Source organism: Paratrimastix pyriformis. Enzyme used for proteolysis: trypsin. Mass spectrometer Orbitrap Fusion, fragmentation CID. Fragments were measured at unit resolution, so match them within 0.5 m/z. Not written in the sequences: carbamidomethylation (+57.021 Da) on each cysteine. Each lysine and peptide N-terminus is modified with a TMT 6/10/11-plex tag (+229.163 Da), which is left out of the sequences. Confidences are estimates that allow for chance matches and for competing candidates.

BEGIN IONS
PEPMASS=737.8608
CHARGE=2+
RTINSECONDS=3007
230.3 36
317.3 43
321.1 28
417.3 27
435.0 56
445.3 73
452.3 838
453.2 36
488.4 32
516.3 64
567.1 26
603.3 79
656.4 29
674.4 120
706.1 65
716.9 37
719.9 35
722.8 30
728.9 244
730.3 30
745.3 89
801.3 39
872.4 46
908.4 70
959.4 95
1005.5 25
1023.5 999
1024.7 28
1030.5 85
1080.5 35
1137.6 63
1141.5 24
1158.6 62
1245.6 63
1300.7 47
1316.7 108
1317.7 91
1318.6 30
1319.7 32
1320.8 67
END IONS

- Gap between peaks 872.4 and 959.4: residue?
  The separation is 87.0, consistent with serine (S) at residue mass 87.0.

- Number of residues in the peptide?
  Residue count: 12.

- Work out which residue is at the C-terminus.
  Arginine, i.e. R.

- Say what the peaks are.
  1023.5 (b8); 452.3 (y4); 728.9 (prec-H2O++); 674.4 (b5); 959.4 (y9); 745.3 (b6); 1030.5 (y10); 603.3 (b4); 445.3 (b2); 908.4 (b7); 516.3 (b3); 1137.6 (b10); 1158.6 (y11); 1300.7 (b11); 872.4 (y8); 317.3 (b1); 801.3 (y7); 453.2 (y4 13C); 1080.5 (b9); 488.4 (a3); 730.3 (y6); 656.4 (b5-H2O); 1024.7 (b8 13C); 321.1 (y2-NH3); 417.3 (a2); 1005.5 (b8-H2O); 1141.5 (y11-NH3)

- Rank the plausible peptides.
  SQASAAYDGGYR
Assignment confidence: almost certain

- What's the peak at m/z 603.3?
  Peak m/z 603.3 -> b4: the first 4 residues (SQAS), charge 1+.